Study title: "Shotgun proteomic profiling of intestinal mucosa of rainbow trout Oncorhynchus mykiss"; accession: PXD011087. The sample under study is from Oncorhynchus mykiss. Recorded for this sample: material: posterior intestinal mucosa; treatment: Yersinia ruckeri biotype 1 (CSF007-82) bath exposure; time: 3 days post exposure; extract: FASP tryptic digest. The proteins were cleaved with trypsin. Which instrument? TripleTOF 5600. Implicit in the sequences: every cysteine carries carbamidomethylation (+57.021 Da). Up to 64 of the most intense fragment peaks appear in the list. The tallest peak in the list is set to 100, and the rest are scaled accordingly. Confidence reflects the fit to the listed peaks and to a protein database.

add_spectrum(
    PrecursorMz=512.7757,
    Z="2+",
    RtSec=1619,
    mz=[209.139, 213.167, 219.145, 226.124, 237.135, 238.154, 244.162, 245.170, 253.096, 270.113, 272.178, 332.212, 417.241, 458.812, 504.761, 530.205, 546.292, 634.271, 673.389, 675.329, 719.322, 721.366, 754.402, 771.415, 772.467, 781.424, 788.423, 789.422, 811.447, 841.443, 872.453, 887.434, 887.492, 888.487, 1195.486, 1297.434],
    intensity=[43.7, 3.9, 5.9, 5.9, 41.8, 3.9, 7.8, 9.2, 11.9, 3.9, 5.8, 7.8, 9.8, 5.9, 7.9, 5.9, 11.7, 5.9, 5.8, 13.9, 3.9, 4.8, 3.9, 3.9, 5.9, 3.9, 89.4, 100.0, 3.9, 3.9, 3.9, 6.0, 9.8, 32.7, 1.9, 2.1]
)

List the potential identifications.
HVIEEIER
Probability: 99%
Other candidates: none

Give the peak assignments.
209.139 a2 | 237.135 b2 | 332.212 b3-H2O | 417.241 y3 | 546.292 y4 | 675.329 y5 | 788.423 y6 | 887.492 y7

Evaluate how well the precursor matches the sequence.
The theoretical value, m/z 512.7747, yields a relative error of +1.9 ppm.

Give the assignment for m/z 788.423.
m/z: 788.423 | Ion: y6 | Description: the last 6 residues (IEEIER), charge 1+